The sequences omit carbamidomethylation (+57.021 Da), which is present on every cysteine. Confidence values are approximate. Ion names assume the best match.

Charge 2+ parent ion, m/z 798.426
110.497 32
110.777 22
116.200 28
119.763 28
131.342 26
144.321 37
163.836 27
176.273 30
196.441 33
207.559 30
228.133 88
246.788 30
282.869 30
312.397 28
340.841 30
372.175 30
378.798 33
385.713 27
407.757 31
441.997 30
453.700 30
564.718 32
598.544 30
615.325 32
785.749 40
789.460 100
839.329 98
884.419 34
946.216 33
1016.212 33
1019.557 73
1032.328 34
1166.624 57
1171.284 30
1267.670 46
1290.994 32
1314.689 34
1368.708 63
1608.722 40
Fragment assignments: b2 = 228.133; y7 = 789.460; y9 = 1019.557; y10 = 1166.624; y11 = 1267.670; y12 = 1368.708
What it could be:
- VQTTFTEPLYAGLR 0.45
- VQTTFTEPLYAGIR 0.45
The I/L forms fit the peaks equally well.

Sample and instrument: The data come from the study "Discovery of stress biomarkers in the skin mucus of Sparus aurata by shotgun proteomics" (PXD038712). Organism of origin: Sparus aurata. Recorded for this sample: material: skin mucus; treatment: hypoxia. The peptides result from digestion with trypsin. Acquired on Q Exactive.